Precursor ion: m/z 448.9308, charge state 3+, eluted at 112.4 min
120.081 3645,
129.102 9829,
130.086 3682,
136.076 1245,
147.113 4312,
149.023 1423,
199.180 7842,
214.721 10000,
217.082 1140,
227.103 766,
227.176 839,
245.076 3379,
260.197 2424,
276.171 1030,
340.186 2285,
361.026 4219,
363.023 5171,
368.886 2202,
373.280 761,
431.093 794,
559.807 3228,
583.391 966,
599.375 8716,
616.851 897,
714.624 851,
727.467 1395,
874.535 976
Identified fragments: y1 +K (147.113), y2 +L (260.197), y3 +I (373.280), y5 +PE (599.375), y6 +K (727.467), y7 +F (874.535), y9++ +DE (559.807), b2 +LI (227.176), y1-H2O (129.102), y1-NH3 (130.086), a2 (199.180), int DE-CO (217.082), int PE (227.103), int DE (245.076), int FK (276.171), int PEI (340.186), immonium F (120.081)
Peptide matches: {"LIDEFKPEILK": "high"}
Monoisotopic mass: 1343.7701 Da
Error: +0.4 ppm

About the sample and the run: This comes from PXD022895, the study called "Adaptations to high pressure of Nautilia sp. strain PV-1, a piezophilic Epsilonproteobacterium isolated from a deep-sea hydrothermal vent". The origin of the sample is Nautilia sp. PV-1. Cells lysed in Laemmli buffer with sonication and urea, SDS-PAGE gel bands trypsin-digested, peptides desalted on a precolumn and separated on a 75 µm nano column; label-free spectral counting on Q Exactive HF with nanoelectrospray. Conditions of this sample: strain: PV-1; material: cells; genome: NZ_CP026530. The digest was prepared with trypsin. The spectra were recorded on Q Exactive HF.